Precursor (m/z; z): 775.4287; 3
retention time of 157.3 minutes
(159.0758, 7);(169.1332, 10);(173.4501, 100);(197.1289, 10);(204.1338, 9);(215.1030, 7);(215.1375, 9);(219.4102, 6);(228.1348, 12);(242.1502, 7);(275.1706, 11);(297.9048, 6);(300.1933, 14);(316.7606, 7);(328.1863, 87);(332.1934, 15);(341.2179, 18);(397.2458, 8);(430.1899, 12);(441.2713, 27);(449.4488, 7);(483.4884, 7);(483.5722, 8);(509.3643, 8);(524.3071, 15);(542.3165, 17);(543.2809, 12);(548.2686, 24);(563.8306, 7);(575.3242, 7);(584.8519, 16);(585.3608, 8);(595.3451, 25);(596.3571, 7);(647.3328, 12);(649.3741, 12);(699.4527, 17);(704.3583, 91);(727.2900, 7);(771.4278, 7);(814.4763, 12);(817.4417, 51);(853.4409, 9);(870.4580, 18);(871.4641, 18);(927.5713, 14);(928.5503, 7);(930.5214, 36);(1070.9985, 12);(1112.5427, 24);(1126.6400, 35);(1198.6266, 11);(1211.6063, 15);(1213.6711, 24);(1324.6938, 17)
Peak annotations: 204.1338 (y2); 275.1706 (y3); 332.1934 (y4); 548.2686 (y6); 647.3328 (y7); 704.3583 (y8); 817.4417 (y9); 930.5214 (y10); 1126.6400 (y12); 563.8306 (y12++); 1213.6711 (y13); 215.1030 (b2); 328.1863 (b3); 441.2713 (b4); 542.3165 (b5); 870.4580 (b8); 1198.6266 (b11); 1324.6938 (y14-NH3); 524.3071 (b5-H2O); 595.3451 (b6-H2O); 853.4409 (b8-NH3); 300.1933 (a3); 169.1332 (internal PV-CO); 197.1289 (internal PV); 215.1375 (internal LT); 242.1502 (internal LQ); 397.2458 (internal SPVI); 430.1899 (internal TAQE); 871.4641 (b8 M+1)
Top candidate: [Formyl]-SVLLTAQELQSPVILGVSEGAGK (confidence 65%) / S[Formyl]VLLTAQELQSPVILGVSEGAGK (confidence 25%)
Protein: Fructose-1,6-bisphosphate aldolase, class II (fba, C0CU23)
Taxon: [Clostridium] asparagiforme
Measured neutral mass: 2323.264 Da

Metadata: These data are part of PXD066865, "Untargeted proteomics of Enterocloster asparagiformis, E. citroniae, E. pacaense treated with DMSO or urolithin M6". The sample: material: cell lysate; treatment: vehicle (DMSO); time: 4 h. The digestion used trypsin. What were the spectra measured on? Orbitrap Fusion.